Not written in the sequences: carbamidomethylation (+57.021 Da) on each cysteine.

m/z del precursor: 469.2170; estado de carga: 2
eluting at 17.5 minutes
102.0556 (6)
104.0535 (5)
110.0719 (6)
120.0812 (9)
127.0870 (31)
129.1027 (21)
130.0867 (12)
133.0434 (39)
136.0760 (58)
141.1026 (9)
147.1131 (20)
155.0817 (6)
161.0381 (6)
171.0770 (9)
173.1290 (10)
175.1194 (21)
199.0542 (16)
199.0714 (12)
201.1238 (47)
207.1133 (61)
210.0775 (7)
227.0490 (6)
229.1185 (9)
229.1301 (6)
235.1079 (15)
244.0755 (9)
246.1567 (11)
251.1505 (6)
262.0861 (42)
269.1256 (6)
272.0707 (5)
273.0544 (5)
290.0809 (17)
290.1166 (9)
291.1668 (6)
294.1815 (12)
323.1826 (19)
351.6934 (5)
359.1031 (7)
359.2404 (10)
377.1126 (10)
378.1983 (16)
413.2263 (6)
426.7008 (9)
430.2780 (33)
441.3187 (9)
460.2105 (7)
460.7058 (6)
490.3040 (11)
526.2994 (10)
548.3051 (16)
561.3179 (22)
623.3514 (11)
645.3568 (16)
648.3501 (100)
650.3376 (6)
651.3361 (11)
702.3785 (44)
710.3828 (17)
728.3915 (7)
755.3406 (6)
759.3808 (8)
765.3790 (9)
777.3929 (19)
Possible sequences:
1) CESMAIAR - 99%
Theoretical neutral mass: 936.4157 Da
Matched intensity: 37%
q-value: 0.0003
Neutral mass: 936.419 Da
Cleavage: one end was not made by the enzyme
Annotation:
102.0556 (6) <imm(E)>
104.0535 (5) <imm(M)>
110.0719 (6) <none>
120.0812 (9) <none>
127.0870 (31) <none>
129.1027 (21) <none>
130.0867 (12) <none>
133.0434 (39) <a(1)>
136.0760 (58) <none>
141.1026 (9) <none>
147.1131 (20) <none>
155.0817 (6) <none>
161.0381 (6) <none>
171.0770 (9) <none>
173.1290 (10) <none>
175.1194 (21) <y(1)>
199.0542 (16) <none>
199.0714 (12) <none>
201.1238 (47) <none>
207.1133 (61) <none>
210.0775 (7) <none>
227.0490 (6) <none>
229.1185 (9) <none>
229.1301 (6) <y(2)-NH3>
235.1079 (15) <none>
244.0755 (9) <none>
246.1567 (11) <y(2)>
251.1505 (6) <none>
262.0861 (42) <a(2)>
269.1256 (6) <none>
272.0707 (5) <b(2)-H2O>
273.0544 (5) <none>
290.0809 (17) <b(2)>
290.1166 (9) <SMA internal>
291.1668 (6) <none>
294.1815 (12) <none>
323.1826 (19) <none>
351.6934 (5) <none>
359.1031 (7) <b(3)-H2O>
359.2404 (10) <y(3)>
377.1126 (10) <b(3)>
378.1983 (16) <none>
413.2263 (6) <none>
426.7008 (9) <none>
430.2780 (33) <y(4)>
441.3187 (9) <none>
460.2105 (7) <precursor-H2O(2+)>
460.7058 (6) <precursor-NH3(2+)>
490.3040 (11) <none>
526.2994 (10) <none>
548.3051 (16) <none>
561.3179 (22) <y(5)>
623.3514 (11) <none>
645.3568 (16) <none>
648.3501 (100) <y(6)>
650.3376 (6) <none>
651.3361 (11) <none>
702.3785 (44) <none>
710.3828 (17) <none>
728.3915 (7) <none>
755.3406 (6) <none>
759.3808 (8) <y(7)-H2O>
765.3790 (9) <none>
777.3929 (19) <y(7)>

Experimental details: The origin of the sample is Actinia fragacea. Conditions of this sample: extract: SDT buffer protein extract, trypsin digest. Proteins were proteolysed with trypsin. Fragmentation by HCD; spectra measured on Q Exactive HF.